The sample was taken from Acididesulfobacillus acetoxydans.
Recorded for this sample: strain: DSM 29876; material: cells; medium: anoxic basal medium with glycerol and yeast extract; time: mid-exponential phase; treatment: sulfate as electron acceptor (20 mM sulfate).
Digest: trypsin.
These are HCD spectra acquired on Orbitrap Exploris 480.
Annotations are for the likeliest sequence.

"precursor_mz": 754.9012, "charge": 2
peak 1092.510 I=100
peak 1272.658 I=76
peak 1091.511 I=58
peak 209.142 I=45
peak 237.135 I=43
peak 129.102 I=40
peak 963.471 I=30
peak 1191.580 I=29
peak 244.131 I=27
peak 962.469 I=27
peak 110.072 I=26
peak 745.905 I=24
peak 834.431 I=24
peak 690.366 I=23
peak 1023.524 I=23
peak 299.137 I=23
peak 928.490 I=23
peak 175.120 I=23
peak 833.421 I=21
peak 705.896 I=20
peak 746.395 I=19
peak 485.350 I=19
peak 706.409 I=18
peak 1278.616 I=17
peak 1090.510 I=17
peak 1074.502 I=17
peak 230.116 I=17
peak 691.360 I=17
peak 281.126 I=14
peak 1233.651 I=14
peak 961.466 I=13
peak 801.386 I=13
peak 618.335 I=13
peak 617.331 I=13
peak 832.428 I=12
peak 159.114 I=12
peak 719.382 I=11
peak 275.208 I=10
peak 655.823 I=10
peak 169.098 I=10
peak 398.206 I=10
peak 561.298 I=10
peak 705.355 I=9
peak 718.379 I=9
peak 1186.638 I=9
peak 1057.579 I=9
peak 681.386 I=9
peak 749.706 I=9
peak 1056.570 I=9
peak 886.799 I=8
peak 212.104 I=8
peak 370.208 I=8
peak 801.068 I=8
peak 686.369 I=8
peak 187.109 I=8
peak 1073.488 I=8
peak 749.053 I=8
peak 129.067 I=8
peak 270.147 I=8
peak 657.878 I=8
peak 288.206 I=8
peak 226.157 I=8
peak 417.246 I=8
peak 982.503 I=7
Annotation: y1 +R (175.12), y8 (928.49), y9 +K (1056.57), y11 +SE (1272.66), y12++ +V (686.37), b2 +HV (237.14), b7 (801.39), a2 (209.14), Imm-H (110.07), y9 M+1 (1057.58)
Peptide: HVSEKGYALYSVR (very strong, 99%)
PTMs: none; Elemental formula: C68H105N19O20; Error: +6.3 ppm; Bonds covered: 6 of 12; Protein: Sulfite reductase (NADPH) (DEACI_0669, A0A8S0X3E4); Precursor neutral mass: 1507.788 Da; Residues the ladder does not order: S3-E4, G6-Y7, A8-V12